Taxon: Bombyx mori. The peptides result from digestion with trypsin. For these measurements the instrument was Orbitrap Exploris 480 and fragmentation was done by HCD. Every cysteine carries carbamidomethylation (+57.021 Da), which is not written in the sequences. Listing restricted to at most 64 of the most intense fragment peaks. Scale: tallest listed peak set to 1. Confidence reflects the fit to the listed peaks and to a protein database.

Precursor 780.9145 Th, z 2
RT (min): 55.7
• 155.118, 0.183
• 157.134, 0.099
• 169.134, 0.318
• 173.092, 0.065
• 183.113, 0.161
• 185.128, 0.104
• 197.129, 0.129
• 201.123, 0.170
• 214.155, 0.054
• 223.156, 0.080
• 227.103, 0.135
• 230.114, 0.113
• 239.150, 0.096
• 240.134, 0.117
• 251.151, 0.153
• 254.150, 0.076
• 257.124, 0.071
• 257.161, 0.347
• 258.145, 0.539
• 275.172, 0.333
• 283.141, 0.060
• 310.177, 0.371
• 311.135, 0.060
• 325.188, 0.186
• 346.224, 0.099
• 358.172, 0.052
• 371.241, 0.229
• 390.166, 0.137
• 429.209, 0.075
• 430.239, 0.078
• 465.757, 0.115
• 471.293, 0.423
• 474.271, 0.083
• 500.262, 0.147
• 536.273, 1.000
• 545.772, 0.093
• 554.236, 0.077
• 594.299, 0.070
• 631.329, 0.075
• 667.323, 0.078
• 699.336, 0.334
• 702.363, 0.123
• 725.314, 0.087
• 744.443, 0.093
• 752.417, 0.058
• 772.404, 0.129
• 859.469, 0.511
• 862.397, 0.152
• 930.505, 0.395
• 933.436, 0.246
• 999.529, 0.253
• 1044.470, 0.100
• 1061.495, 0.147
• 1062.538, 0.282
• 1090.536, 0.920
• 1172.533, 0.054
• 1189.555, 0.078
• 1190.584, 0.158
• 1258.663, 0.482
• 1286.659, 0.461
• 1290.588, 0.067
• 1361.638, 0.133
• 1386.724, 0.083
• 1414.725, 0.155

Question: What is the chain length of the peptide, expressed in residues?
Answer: The peptide is 13 residues long.

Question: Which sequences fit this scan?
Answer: ITRPYLDACPVQK - 99%

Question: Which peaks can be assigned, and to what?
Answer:
- 197.129: b2-H2O+
- 257.161: y2-H2O+
- 258.145: y2-NH3+
- 275.172: y2+
- 325.188: internal PVQ
- 371.241: b3+
- 430.239: b7++
- 465.757: b8++
- 471.293: y4+
- 545.772: b9++
- 594.299: b10++
- 631.329: y5+
- 702.363: y6+
- 744.443: b6+
- 772.404: parent-NH3++
- 859.469: b7+
- 930.505: b8+
- 1062.538: a9+
- 1090.536: b9+
- 1190.584: y10+
- 1258.663: a11+
- 1286.659: b11+
- 1386.724: a12+
- 1414.725: b12+

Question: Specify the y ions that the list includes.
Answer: y2, y4, y5, y6 and y10.

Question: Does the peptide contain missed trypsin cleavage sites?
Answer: Zero.

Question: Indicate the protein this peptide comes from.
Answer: Prolyl endopeptidase (A0A8R2LWT0), residues 107 to 119; it is shared, with other genes numbering 2.

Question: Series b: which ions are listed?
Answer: b3, b6, b7, b8, b9, b10, b11 and b12.